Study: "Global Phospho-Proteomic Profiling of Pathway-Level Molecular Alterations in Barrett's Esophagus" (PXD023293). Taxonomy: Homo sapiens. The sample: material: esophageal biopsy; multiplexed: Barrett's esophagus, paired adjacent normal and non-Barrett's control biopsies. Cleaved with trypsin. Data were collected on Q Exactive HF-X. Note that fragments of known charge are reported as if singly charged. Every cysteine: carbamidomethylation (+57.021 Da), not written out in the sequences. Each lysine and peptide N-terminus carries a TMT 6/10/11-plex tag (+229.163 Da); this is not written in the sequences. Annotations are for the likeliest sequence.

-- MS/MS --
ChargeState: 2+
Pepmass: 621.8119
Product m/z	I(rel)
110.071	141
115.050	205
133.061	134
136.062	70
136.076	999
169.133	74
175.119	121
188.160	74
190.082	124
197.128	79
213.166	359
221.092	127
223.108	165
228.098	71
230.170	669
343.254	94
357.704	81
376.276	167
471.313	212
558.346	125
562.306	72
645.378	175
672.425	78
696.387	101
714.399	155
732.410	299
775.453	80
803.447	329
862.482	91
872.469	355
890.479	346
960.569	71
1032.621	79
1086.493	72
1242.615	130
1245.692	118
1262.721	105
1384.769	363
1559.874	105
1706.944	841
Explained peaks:
133.061,y2 +GG
190.082,y3 +G
343.254,b1 +L
471.313,b2 +Q
558.346,b3 +S
645.378,b4 +S
732.410,b5 +S
803.447,b6 +A
890.479,b7 +S
115.050,y2-H2O
714.399,b5-H2O
872.469,b7-H2O
775.453,a6
862.482,a7
1242.615,p
221.092,internal-YG
136.076,immonium Y
230.170,tag ion
Possible peptides: {"LQSSSASYGGG": 0.99}
PTMs: only the fixed ones | Molecular formula: C49[13C]4H84N13[15N]O20 | Backbone bonds with an ion: 9 of 10 | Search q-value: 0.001 | Peptide ends: one end was not made by the enzyme